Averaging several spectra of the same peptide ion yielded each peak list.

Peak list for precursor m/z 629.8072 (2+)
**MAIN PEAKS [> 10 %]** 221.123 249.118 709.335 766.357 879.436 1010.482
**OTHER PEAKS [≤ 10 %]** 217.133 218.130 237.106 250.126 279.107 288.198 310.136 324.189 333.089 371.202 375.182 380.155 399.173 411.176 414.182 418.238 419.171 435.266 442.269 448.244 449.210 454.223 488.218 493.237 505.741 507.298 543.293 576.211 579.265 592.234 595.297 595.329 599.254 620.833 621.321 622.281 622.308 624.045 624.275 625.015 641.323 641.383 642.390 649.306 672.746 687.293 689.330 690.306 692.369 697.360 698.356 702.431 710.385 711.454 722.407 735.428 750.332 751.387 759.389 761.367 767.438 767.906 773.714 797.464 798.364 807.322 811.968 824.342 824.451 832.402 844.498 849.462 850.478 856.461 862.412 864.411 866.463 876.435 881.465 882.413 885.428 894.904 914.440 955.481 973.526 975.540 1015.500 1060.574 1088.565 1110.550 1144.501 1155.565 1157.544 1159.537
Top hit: TFMLGNC[Carbamidomethyl]LFR
Est. probability: 99%
Modified residues: carbamidomethylation on C7
Share of listed intensity explained: 65%
Bond coverage: 7 of 9
Order taken from the database: L8-R10
Ions assigned: y3 = 435.266, y4 = 595.297, y5 = 709.335, y6 = 766.357, y7 = 879.436, y8 = 1010.482, y8²⁺ = 505.741, y9 = 1157.544, y9²⁺ = 579.265, b2 = 249.118, b3 = 380.155, b4 = 493.237, b7 = 824.342, y3-NH3 = 418.238, y6-NH3²⁺ = 375.182, y7-NH3 = 862.412, b7-NH3 = 807.322, a2 = 221.123, int(FMLG) = 449.210, b2 iso1 = 250.126

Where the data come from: The specimen is from Zea mays. The method of fragmentation was CID.